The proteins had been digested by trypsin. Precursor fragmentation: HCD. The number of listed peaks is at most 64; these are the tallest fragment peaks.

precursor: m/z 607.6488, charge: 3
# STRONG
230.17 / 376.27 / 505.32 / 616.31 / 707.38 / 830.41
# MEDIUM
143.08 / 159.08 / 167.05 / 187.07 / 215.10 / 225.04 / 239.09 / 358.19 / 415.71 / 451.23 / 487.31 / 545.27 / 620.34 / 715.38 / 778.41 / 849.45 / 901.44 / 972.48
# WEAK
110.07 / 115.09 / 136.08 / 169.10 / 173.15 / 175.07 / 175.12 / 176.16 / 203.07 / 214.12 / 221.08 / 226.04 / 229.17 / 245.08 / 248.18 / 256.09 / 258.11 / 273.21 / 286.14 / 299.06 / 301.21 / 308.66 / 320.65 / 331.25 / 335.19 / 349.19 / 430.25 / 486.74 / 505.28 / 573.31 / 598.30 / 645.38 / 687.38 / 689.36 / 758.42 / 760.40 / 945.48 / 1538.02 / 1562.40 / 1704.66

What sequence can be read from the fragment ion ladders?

The 3+ precursor ion, m/z 607.6488, has neutral mass 1819.925 Da.

y ladder, read from the C-terminal end, beginning with water plus a proton (19.018):
y1 376.27: +357.25 = K(+229.16)
y2 505.32: +129.05 = E
y3 620.34: +115.02 = maybe D
y4 707.38: +87.04 = S
y5 778.41: +71.03 = A
y6 849.45: +71.04 = A
Spacing between the final y ion and MH+: 971.48 = an open gap

b ladder as read from the N-terminus, with a proton (1.007) as the base:
b1 301.21: +300.20 = A with the terminal +229.16
b2 430.25: +129.04 = E
b3 545.27: +115.02 = D
b4 616.31: +71.04 = A
b5 715.38: +99.07 = V
b6 830.41: +115.03 = D
b7 901.44: +71.03 = A
b8 972.48: +71.04 = A

Partial sequence: (+229.16)-AEDAVDAAAAS[115.02 Da]EK(+229.16).

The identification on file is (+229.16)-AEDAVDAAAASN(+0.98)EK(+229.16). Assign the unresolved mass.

- N(+0.98): calculated 115.027, observed 115.02
Its calculated mass is 1819.921 Da, and the precursor gives 1819.925.

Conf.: 99%
Interpreted peaks: 115.09 (AA-CO internal), 143.08 (AA internal), 159.08 (AS internal), 175.07 (SN(+0.98)-CO internal), 187.07 (DA internal), 203.07 (SN(+0.98) internal), 214.12 (AAA internal), 215.10 (VD internal), 230.17 (whole tag), 245.08 (ED internal), 258.11 (DAA internal), 273.21 (a1+), 286.14 (DAV internal), 301.21 (b1+), 376.27 (y1+), 430.25 (b2+), 487.31 (y2-H2O+), 505.32 (y2+), 545.27 (b3+), 598.30 (b4-H2O+), 616.31 (b4+), 620.34 (y3+), 687.38 (a5+), 689.36 (y4-H2O+), 707.38 (y4+), 715.38 (b5+), 760.40 (y5-H2O+), 778.41 (y5+), 830.41 (b6+), 849.45 (y6+), 901.44 (b7+), 972.48 (b8+)